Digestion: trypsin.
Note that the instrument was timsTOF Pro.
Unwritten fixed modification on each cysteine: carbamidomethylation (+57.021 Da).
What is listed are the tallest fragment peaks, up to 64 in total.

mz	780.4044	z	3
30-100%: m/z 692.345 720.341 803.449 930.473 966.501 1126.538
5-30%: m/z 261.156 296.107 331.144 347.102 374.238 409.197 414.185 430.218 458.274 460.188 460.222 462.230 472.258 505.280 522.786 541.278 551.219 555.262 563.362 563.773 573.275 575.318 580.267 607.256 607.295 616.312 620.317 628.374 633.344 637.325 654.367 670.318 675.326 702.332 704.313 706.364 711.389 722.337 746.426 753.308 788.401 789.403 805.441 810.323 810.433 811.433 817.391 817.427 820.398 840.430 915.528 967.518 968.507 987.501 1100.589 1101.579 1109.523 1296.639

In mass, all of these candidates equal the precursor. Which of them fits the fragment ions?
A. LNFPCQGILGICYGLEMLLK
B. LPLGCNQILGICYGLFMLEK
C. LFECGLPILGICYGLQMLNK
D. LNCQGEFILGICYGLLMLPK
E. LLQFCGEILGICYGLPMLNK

Answer: C
Counting the matched b and y ions gives 2 for A, 2 for B, 17 for C, 0 for D and 3 for E.

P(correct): 0.99
Peaks accounted for:
b2	261.156
internal CGL	331.144
internal ECG	347.102
y3	374.238
internal ECGL	460.188
y4	505.280
y9-NH3++	555.262
y9++	563.773
b5	607.256
y5-NH3	616.312
y10++	620.317
y5	633.344
internal PILGIC	654.367
a6	692.345
b6-H2O	702.332
b6	720.341
y6	746.426
y7	803.449
y14++	810.433
b7	817.391
b8	930.473
y8	966.501
b10	1100.589
y9-NH3	1109.523
y9	1126.538
y11	1296.639